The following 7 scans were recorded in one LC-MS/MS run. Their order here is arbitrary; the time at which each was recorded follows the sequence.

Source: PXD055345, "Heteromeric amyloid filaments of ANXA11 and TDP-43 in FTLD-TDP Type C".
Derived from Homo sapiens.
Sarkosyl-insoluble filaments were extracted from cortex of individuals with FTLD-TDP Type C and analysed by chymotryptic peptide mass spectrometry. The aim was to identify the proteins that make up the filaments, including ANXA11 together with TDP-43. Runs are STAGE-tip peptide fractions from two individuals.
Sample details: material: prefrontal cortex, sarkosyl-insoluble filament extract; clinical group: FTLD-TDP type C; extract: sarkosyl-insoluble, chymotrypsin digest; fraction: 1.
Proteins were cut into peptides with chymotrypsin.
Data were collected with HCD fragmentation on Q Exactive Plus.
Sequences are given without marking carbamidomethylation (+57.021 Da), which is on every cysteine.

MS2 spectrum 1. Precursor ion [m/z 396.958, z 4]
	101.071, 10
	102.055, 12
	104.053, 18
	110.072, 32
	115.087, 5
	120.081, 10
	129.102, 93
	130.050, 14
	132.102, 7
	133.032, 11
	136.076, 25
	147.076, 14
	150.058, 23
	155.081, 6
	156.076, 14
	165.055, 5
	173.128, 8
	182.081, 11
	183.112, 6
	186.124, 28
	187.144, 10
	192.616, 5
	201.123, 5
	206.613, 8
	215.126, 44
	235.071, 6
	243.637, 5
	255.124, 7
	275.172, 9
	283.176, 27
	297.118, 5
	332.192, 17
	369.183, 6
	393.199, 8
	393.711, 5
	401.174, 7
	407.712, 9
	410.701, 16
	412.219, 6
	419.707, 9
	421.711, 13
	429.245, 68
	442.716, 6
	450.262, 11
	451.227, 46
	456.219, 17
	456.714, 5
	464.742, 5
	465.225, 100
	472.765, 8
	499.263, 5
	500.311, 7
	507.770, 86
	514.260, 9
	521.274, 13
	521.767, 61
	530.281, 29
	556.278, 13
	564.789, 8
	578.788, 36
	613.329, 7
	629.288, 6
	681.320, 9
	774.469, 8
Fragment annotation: 147.076 y1 | 275.172 y2 | 332.192 y3 | 429.245 y4 | 215.126 y4^2+ | 401.174 b3 | 514.260 b4 | 629.288 b5 | 393.199 b6^2+ | 421.711 b7^2+ | 465.225 b8^2+ | 521.767 b9^2+ | 578.788 b10^2+ | 130.050 y1-17 | 412.219 y4-17 | 206.613 y4-17^2+ | 456.219 b8-18^2+ | 456.714 b8-17^2+ | 283.176 internal PGK | 101.071 imm(Q) | 102.055 imm(E)
Rank 1: DREIDRGSLNPGKQ (confident)
Eluted at 21.9 min

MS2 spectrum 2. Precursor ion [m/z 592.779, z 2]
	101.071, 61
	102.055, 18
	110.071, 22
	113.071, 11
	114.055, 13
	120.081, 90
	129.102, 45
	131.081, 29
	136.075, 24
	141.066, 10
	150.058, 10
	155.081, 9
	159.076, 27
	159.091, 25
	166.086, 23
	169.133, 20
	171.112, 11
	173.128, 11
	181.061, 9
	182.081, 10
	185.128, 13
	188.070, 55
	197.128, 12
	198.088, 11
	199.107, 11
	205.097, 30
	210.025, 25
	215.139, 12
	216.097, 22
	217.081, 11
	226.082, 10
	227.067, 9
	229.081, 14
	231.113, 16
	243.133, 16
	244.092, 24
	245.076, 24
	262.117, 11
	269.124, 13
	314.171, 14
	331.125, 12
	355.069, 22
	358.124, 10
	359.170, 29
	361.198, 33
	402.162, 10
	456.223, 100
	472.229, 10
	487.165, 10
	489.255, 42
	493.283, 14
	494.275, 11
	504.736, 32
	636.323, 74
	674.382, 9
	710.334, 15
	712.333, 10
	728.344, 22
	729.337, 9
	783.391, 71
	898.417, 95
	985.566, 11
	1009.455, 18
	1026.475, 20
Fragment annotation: 205.097 y1 | 361.198 y2 | 489.255 y3 | 636.323 y4 | 783.391 y5 | 898.417 y6 | 1026.475 y7 | 159.076 b2 | 402.162 b4 | 472.229 y3-17 | 1009.455 y7-17 | 504.736 y7-18^2+ | 141.066 b2-18 | 269.124 b3-18 | 131.081 a2 | 198.088 internal SQ-18 | 216.097 internal SQ | 244.092 internal QD | 331.125 internal SQD | 101.071 imm(Q) | 120.081 imm(F) | 159.091 imm(W)
Rank 1: ASQDFFQRW (confident)
Eluted at 87.9 min

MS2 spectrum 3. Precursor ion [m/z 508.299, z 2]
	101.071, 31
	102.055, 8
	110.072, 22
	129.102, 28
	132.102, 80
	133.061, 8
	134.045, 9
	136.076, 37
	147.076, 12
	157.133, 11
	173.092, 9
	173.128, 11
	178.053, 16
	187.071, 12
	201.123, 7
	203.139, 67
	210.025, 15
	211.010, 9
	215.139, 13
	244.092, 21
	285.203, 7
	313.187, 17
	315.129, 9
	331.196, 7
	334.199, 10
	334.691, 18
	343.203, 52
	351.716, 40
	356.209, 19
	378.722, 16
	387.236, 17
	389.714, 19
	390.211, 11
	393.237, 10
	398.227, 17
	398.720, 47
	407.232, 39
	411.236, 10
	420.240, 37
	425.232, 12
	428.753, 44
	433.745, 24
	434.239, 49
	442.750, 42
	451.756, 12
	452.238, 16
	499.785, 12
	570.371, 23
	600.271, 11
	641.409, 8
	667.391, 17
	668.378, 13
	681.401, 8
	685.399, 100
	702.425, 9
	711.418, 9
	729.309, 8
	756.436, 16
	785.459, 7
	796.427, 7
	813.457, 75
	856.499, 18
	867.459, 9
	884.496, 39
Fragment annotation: 132.102 y1 | 203.139 y2 | 331.196 y3 | 285.203 b2 | 570.371 b5 | 685.399 b6 | 343.203 b6^2+ | 813.457 b7 | 407.232 b7^2+ | 884.496 b8 | 442.750 b8^2+ | 313.187 y3-18 | 667.391 b6-18 | 668.378 b6-17 | 334.199 b6-18^2+ | 334.691 b6-17^2+ | 796.427 b7-17 | 398.227 b7-18^2+ | 398.720 b7-17^2+ | 867.459 b8-17 | 433.745 b8-18^2+ | 434.239 b8-17^2+ | 785.459 a7 | 856.499 a8 | 499.785 p-17^2+ | 173.092 internal TA | 187.071 internal AD | 215.139 internal IT | 244.092 internal DQ | 315.129 internal ADQ | 101.071 imm(Q)
Rank 1: KRITADQAL (confident)
Eluted at 22.9 min

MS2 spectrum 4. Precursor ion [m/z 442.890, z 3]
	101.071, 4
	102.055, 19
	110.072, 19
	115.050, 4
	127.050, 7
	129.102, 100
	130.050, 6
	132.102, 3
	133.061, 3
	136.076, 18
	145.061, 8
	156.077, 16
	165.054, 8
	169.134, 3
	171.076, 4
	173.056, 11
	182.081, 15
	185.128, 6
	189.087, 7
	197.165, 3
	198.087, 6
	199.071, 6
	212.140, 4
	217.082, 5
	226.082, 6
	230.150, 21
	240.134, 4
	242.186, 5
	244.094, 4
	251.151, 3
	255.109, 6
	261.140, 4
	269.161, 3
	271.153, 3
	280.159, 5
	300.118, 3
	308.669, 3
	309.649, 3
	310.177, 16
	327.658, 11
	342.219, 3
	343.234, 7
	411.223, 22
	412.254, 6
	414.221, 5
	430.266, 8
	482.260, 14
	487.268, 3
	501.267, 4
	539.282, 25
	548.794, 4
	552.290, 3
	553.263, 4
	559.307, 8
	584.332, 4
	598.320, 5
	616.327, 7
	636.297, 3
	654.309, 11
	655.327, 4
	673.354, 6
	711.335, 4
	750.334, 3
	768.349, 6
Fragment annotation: 182.081 y1 | 310.177 y2 | 411.223 y3 | 482.260 y4 | 539.282 y5 | 654.309 y6 | 327.658 y6^2+ | 711.335 y7 | 768.349 y8 | 242.186 b2 | 343.234 b3 | 430.266 b4 | 559.307 b5 | 280.159 b5^2+ | 616.327 b6 | 308.669 b6^2+ | 673.354 b7 | 261.140 y5-18^2+ | 636.297 y6-18 | 750.334 y8-18 | 412.254 b4-18 | 271.153 b5-18^2+ | 598.320 b6-18 | 226.082 internal EGG-18 | 244.094 internal EGG | 102.055 imm(E) | 136.076 imm(Y)
Rank 1: KITSEGGDGATKY (confident)
Eluted at 18.0 min

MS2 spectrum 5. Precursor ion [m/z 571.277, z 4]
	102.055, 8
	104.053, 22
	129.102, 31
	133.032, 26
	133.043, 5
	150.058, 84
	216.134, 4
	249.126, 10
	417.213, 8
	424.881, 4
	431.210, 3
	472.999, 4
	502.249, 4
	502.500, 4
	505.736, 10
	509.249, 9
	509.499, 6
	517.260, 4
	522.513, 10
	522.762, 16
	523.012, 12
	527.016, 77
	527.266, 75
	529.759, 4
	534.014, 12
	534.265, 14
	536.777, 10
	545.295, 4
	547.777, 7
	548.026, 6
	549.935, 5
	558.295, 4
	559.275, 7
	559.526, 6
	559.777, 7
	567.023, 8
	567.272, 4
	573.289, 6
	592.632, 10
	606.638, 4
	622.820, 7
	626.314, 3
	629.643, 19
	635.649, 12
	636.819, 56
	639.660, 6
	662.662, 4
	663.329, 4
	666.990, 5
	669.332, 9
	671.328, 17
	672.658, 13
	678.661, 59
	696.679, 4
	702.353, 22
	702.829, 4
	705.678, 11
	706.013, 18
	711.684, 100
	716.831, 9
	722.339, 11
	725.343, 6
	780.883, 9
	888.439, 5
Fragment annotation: 150.058 y1 | 249.126 y2 | 722.339 y6 | 505.736 y8^2+ | 517.260 y17^4+ | 536.777 b9^2+ | 636.819 b11^2+ | 424.881 b11^3+ | 716.831 b12^2+ | 780.883 b13^2+ | 549.935 b14^3+ | 888.439 b15^2+ | 592.632 b15^3+ | 635.649 b16^3+ | 678.661 b17^3+ | 711.684 b18^3+ | 567.023 p-17^4+ | 216.134 internal KS | 102.055 imm(E) | 104.053 imm(M) | 133.043 imm(C(cam)) | 567.272 p-17^4+ isotope
Rank 1: SESRRKQAEAECKSKEEVM (confident)
Eluted at 13.5 min

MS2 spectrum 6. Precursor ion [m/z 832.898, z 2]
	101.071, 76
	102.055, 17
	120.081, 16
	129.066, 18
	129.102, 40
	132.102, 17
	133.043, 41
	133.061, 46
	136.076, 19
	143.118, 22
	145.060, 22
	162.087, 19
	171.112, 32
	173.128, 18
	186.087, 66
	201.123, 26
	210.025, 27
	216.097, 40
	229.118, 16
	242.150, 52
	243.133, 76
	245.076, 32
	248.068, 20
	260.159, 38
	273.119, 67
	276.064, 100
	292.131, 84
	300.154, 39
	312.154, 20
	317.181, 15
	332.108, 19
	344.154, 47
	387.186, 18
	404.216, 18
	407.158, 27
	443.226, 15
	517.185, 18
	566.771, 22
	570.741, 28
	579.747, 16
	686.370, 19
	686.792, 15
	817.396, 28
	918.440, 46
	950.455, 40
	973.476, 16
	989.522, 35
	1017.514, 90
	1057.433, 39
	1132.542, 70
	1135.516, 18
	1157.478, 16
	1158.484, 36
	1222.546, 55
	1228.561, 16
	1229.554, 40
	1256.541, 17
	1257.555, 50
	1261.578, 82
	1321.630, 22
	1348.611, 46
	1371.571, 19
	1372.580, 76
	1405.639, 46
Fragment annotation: 132.102 y1 | 260.159 y2 | 317.181 y3 | 404.216 y4 | 1321.630 y12 | 216.097 b2 | 344.154 b3 | 443.226 b4 | 686.370 b6 | 817.396 b7 | 918.440 b8 | 1017.514 b9 | 1132.542 b10 | 566.771 b10^2+ | 1261.578 b11 | 1348.611 b12 | 1405.639 b13 | 242.150 y2-18 | 243.133 y2-17 | 300.154 y3-17 | 387.186 y4-17 | 989.522 a9 | 273.119 internal SGQ | 332.108 internal DES | 101.071 imm(Q) | 102.055 imm(E)
Rank 1: TNQVSRMTVDESGQL (confident)
Eluted at 55.1 min

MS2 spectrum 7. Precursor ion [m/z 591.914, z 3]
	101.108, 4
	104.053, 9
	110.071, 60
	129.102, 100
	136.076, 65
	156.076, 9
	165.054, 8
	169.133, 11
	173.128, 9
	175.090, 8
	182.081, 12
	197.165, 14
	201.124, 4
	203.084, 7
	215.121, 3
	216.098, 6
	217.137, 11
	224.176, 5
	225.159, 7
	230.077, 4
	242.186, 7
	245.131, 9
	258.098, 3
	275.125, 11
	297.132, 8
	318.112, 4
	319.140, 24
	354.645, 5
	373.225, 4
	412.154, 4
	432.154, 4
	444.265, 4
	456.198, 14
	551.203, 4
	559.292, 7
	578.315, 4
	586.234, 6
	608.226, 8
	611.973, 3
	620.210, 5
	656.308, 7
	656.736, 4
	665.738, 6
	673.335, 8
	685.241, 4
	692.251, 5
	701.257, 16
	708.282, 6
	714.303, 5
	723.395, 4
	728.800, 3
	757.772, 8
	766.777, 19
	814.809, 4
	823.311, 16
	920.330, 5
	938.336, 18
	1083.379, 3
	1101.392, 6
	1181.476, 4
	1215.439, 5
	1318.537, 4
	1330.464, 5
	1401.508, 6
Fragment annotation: 182.081 y1 | 319.140 y2 | 456.198 y3 | 297.132 y4^2+ | 708.282 y5 | 354.645 y5^2+ | 823.311 y6 | 412.154 y6^2+ | 938.336 y7 | 1101.392 y8 | 551.203 y8^2+ | 1215.439 y9 | 608.226 y9^2+ | 1330.464 y10 | 665.738 y10^2+ | 1401.508 y11 | 701.257 y11^2+ | 766.777 y12^2+ | 242.186 b2 | 373.225 b3 | 444.265 b4 | 559.292 b5 | 673.335 b6 | 1181.476 b10 | 1318.537 b11 | 920.330 y7-18 | 1083.379 y8-18 | 656.736 y10-18^2+ | 692.251 y11-18^2+ | 757.772 y12-18^2+ | 814.809 y13-17^2+ | 224.176 b2-18 | 225.159 b2-17 | 656.308 b6-17 | 101.108 a1 | 586.234 p-17^3+ | 175.090 internal MA-28 | 203.084 internal MA | 217.137 internal LM-28 | 230.077 internal DN | 245.131 internal LM | 275.125 internal HH | 318.112 internal MAD | 432.154 internal MADN | 104.053 imm(M) | 110.071 imm(H) | 136.076 imm(Y)
Rank 1: KLMADNYDDDHHHY (confident)
Eluted at 24.3 min